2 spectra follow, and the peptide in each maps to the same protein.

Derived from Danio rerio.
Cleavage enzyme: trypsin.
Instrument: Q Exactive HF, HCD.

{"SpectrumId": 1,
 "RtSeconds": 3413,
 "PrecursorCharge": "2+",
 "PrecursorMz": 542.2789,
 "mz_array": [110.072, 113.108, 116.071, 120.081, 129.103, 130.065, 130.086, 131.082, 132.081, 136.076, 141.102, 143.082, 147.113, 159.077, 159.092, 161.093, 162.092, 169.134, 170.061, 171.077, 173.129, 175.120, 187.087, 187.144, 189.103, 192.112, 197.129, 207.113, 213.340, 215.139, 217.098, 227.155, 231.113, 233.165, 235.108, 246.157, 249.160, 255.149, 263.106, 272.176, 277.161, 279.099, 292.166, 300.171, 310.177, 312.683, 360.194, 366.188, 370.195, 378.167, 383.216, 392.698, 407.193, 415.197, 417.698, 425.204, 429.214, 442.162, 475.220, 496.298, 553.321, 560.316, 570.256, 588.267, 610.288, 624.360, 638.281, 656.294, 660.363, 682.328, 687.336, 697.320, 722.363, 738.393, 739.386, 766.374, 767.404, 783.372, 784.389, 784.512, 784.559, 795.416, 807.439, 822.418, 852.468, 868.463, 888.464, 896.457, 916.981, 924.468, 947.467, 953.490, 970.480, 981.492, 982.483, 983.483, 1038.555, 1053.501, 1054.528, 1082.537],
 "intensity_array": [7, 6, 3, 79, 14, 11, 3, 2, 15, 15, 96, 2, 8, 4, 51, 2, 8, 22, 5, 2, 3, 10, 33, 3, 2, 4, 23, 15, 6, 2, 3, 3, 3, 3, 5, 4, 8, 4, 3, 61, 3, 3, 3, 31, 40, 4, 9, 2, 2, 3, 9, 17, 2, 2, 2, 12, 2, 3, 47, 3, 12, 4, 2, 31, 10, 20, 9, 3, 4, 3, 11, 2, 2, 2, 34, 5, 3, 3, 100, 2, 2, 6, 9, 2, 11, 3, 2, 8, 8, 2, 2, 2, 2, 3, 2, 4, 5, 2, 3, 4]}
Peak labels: y(1) at 147.113, y(2) at 310.177, y(3) at 425.204, y(4) at 588.267, y(5) at 687.336, y(6) at 784.389, y(6)++ at 392.698, b(2) at 300.171, b(4) at 496.298, y(1)-H2O at 129.103, y(1)-NH3 at 130.086, y(2)-H2O at 292.166, y(3)-H2O at 407.193, y(4)-H2O at 570.256, y(6)-H2O at 766.374, a(2) at 272.176, int PVY at 360.194, int VYD at 378.167, int YDY at 442.162, int PVYD at 475.220, int PVYDY at 638.281, Y immonium at 136.076, W immonium at 159.092
Best hit: LWPVYDYK
How sure: very strong
Apparently also in the isolation window: FSTGGENRPAIWIDAGIHAR/4 at m/z 542.78, with y(1) at 175.120, b(2) at 235.108, y(2) at 246.157, y(3) at 383.216, y(5) at 553.321, y(6) at 624.360, y(7) at 739.386, y(8) at 852.468, y(9) at 1038.555

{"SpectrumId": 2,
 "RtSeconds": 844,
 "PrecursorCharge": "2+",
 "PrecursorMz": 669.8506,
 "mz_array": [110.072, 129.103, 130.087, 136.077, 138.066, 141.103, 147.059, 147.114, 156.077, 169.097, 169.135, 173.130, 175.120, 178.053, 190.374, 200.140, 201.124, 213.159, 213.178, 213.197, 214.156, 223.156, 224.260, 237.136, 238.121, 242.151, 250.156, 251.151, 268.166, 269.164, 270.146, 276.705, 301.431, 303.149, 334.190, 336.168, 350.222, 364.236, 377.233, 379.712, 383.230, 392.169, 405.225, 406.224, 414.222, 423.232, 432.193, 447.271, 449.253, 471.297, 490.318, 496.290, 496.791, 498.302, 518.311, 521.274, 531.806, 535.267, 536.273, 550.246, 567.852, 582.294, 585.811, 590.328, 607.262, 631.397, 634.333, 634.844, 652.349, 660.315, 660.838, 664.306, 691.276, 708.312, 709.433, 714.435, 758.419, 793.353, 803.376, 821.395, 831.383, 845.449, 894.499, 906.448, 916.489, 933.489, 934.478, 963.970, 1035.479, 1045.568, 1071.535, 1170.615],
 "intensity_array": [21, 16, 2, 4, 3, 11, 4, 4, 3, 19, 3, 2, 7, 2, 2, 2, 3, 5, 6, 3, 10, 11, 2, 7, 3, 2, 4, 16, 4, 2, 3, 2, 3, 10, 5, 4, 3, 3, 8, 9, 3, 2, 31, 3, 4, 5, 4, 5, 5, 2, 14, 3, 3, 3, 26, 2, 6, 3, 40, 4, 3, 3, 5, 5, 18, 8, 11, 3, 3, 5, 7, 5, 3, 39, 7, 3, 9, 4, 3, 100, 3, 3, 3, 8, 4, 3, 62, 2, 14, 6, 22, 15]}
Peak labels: y(1) at 175.120, y(3) at 392.169, y(5) at 550.246, y(6) at 607.262, y(7) at 708.312, y(8) at 821.395, y(9) at 934.478, y(10) at 1071.535, y(10)++ at 536.273, y(11) at 1170.615, y(11)++ at 585.811, y(12)++ at 634.333, b(2) at 169.097, b(3) at 268.166, b(4) at 405.225, b(5) at 518.311, b(6) at 631.397, y(7)-NH3 at 691.276, y(8)-H2O at 803.376, b(3)-H2O at 250.156, b(7)-H2O at 714.435, a(2) at 141.103, a(4) at 377.233, a(5) at 490.318, int HI-CO at 223.156, int VH at 237.136, int HI at 251.151, int PVH at 334.190, int VHI at 350.222, int HII at 364.236, int PVHI at 447.271, H immonium at 110.072
Best hit: APVHIITGSAGC(cam)R
How sure: very strong

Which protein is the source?
Acid phosphatase type 7 (acp7, A5D6U8).

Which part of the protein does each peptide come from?
LWPVYDYK (345-352), APVHIITGSAGCR (367-379).

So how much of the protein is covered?
21 of its 443 residues (5%).